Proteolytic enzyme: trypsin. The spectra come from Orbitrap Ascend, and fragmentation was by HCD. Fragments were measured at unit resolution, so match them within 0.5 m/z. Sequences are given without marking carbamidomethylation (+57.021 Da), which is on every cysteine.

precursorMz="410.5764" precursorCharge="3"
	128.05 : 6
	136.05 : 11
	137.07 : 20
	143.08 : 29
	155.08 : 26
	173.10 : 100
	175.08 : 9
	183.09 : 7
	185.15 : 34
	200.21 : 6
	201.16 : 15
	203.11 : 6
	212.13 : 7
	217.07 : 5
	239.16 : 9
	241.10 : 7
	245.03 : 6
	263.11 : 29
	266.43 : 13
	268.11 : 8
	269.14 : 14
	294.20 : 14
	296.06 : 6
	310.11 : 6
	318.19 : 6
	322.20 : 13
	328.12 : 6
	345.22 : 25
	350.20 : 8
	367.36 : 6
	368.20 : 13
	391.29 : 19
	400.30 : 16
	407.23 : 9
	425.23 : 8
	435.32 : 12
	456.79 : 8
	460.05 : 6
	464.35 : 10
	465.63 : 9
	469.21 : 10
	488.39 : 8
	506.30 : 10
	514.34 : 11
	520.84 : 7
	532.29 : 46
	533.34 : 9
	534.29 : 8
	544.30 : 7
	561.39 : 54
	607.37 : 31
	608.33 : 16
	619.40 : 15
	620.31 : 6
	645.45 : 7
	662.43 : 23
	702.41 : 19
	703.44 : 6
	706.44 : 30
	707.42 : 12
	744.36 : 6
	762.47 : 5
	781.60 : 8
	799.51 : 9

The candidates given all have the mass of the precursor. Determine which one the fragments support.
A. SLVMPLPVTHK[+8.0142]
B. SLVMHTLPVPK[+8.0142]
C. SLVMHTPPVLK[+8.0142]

Answer: C, SLVMHTPPVLK[+8.0142].

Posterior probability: 99%
Peak assignments: 173.10 a2; 561.39 y5; 155.08 y1; 662.43 y6; 137.07 y1-H2O; 400.30 y7++; 201.16 b2; 464.35 y4; 799.51 y7; 465.63 y8++; 268.11 y2; 350.20 y3-NH3; 183.09 b2-H2O; 645.45 y6-NH3; 367.36 y3